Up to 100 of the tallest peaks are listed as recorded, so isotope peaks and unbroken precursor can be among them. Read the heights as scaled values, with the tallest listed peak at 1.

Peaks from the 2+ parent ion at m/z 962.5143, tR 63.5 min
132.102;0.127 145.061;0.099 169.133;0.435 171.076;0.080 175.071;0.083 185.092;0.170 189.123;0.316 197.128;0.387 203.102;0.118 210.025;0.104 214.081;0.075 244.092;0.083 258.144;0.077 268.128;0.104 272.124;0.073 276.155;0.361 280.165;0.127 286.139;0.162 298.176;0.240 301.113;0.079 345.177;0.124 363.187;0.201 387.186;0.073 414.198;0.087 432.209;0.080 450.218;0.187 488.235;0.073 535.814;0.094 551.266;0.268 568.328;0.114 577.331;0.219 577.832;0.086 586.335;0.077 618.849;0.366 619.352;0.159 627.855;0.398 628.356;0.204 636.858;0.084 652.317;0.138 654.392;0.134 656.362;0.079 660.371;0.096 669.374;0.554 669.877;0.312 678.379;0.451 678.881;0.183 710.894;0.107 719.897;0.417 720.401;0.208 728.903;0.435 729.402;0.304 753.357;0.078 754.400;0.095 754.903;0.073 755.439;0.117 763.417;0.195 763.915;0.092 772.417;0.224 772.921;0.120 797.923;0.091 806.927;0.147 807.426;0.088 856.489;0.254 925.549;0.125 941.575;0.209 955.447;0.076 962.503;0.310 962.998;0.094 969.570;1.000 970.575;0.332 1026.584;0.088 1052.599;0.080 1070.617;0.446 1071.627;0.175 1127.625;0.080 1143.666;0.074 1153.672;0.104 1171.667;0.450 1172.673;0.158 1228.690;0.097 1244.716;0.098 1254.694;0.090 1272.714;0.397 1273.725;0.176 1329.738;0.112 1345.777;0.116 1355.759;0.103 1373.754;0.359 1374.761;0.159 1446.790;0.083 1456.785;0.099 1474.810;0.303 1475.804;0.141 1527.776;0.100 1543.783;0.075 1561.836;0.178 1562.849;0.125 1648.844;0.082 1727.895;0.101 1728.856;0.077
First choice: PVTVTRTTITTTTTSSSGL
ID confidence: 0.99
PTMs: none
Molecular formula: C80H142N22O32
Calculated mass: 1923.0161 Da
Explained intensity: 69%
Bonds covered: 16 of 18
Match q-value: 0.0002
Neutral mass: 1923.014 Da
Order not shown by the fragments: P1-V2, T5-R6
Interpreted peaks: 132.102 (y1), 145.061 (internal-SG), 169.133 (a2), 175.071 (internal-SS), 185.092 (internal-TT-H2O), 189.123 (y2), 197.128 (b2), 203.102 (internal-TT), 258.144 (y3-H2O), 276.155 (y3), 280.165 (b3-H2O), 298.176 (b3), 345.177 (y4-H2O), 363.187 (y4), 432.209 (y5-H2O), 450.218 (y5), 535.814 (b10++), 551.266 (y6), 577.331 (b11-H2O++), 577.832 (b11-H2O++ 13C), 586.335 (b11++), 627.855 (b12-H2O++), 628.356 (b12-H2O++ 13C), 636.858 (b12++), 652.317 (y7), 654.392 (b6), 678.379 (b13-H2O++), 678.881 (b13-H2O++ 13C), 728.903 (b14-H2O++), 729.402 (b14-H2O++ 13C), 753.357 (y8), 755.439 (b7), 772.417 (b15-H2O++), 772.921 (b15-H2O++ 13C), 856.489 (b8), 941.575 (a9), 955.447 (y10), 969.570 (b9), 970.575 (b9 13C), 1052.599 (b10-H2O), 1070.617 (b10), 1071.627 (b10 13C), 1143.666 (a11), 1171.667 (b11), 1172.673 (b11 13C), 1244.716 (a12), 1254.694 (b12-H2O), 1272.714 (b12), 1273.725 (b12 13C), 1355.759 (b13-H2O), 1373.754 (b13), 1374.761 (b13 13C), 1456.785 (b14-H2O), 1474.810 (b14), 1475.804 (b14 13C), 1527.776 (y15), 1561.836 (b15), 1562.849 (b15 13C), 1727.895 (y17)

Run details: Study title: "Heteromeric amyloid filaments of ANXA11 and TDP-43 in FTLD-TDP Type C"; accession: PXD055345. The material is from Homo sapiens. Experimental condition: material: prefrontal cortex, sarkosyl-insoluble filament extract; clinical group: FTLD-TDP type C; extract: sarkosyl-insoluble, chymotrypsin digest; fraction: 4. The proteins had been digested by chymotrypsin. MS instrument: Q Exactive Plus | fragmentation: HCD.